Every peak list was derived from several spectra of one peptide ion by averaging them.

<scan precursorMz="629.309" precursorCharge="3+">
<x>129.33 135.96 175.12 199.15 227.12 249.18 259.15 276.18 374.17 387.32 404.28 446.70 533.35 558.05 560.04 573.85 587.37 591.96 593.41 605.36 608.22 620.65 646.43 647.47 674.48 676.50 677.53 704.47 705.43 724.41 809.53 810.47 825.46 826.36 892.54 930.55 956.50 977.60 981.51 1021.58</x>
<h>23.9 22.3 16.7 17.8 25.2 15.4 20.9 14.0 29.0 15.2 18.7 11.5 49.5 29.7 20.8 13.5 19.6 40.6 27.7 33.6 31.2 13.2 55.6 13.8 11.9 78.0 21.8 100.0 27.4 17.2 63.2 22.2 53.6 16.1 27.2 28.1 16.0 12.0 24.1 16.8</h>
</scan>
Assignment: FRDVSVPEM(ox)YLEQTR 99%
Modifications: oxidation on M9
Molecular formula: C82H128N22O27S
Monoisotopic mass: 1884.9040 Da
Peak identities: 175.12 -> y1 | 276.18 -> y2 | 404.28 -> y3 | 533.35 -> y4 | 646.43 -> y5 | 809.53 -> y6 | 956.50 -> y7 | 591.96 -> y9++ | 605.36 -> b5 | 704.47 -> b6 | 930.55 -> b8 | 387.32 -> y3-NH3 | 587.37 -> b5-H2O | 647.47 -> y5 M+1 | 705.43 -> b6 M+1 | 810.47 -> y6 M+1

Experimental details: The material is from Zea mays. Fragmented by HCD. Fragments were measured at unit resolution, so match them within 0.5 m/z.